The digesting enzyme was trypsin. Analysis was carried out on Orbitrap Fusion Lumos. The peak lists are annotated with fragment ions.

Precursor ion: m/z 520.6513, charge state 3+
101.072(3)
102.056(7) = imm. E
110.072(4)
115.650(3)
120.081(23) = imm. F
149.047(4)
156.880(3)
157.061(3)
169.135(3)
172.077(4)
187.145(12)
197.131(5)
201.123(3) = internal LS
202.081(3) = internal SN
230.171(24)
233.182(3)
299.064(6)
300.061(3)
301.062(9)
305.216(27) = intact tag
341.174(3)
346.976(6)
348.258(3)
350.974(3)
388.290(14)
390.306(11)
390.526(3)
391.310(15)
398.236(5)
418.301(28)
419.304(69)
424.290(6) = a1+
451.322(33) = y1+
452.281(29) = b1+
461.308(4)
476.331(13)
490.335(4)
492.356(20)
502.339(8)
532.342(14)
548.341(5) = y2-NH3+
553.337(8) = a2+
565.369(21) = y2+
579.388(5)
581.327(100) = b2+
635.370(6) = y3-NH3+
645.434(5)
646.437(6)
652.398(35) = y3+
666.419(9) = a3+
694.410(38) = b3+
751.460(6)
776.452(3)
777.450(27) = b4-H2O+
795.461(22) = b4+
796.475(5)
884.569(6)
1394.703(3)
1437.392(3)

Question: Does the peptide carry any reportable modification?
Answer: Yes, the peptide carries a TMTpro tag on the N-terminus and a TMTpro tag on K8.

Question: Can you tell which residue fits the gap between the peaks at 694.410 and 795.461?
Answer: Measured gap 101.051 versus residue mass 101.048: a match to threonine (T).

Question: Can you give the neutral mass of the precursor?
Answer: First m/z − 1.00728, then × 3: 1558.932 Da.

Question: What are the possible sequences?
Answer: [TMTpro]-FEITLSNK[TMTpro]
Confidence: 0.99